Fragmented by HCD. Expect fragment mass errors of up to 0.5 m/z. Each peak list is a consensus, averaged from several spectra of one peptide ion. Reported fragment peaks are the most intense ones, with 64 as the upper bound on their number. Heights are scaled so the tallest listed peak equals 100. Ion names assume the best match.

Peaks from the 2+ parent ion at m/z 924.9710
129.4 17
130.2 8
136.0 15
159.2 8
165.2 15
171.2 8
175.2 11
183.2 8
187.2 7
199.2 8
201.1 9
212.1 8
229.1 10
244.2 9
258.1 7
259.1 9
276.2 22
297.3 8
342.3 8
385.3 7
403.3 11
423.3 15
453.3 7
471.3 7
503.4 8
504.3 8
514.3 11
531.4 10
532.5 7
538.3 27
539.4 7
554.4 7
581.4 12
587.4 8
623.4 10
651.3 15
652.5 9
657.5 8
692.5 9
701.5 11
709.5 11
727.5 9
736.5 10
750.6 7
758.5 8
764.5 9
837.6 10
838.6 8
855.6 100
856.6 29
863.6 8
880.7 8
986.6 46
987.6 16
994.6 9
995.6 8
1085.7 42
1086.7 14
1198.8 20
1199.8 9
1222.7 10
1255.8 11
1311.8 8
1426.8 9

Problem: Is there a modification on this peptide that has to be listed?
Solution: Yes, the peptide has oxidation on M1.

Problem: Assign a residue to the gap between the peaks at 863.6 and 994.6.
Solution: For a gap of 131.0, the match is methionine (M), with residue mass 131.0.

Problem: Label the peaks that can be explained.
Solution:
- y4, 403.3
- y5, 531.4
- y7, 701.5
- y8, 758.5
- y9, 855.6
- y10, 986.6
- y11, 1085.7
- y12, 1198.8
- y13, 1311.8
- y14, 1426.8
- b2, 276.2
- b3, 423.3
- b4, 538.3
- b5, 651.3
- b6, 764.5
- b7, 863.6
- b8, 994.6
- y4-H2O, 385.3
- y5-NH3, 514.3
- y9-H2O, 837.6
- b2-H2O, 258.1
- b2-NH3, 259.1
- a5, 623.4
- a6, 736.5
- b4 13C, 539.4
- b5 13C, 652.5
- y9 13C, 856.6
- y10 13C, 987.6
- y11 13C, 1086.7
- y12 13C, 1199.8

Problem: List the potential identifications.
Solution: M[Oxidation]QFDLIVMPGGLQGAQK
Match confidence: firm, 99%
Alternatives: none close

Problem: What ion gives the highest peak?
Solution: At m/z 855.6 the ion is y9, which denotes the last 9 residues (PGGLQGAQK), charge 1+.

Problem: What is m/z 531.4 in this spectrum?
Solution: m/z 531.4 is labelled y5, which refers to the last 5 residues (QGAQK), charge 1+.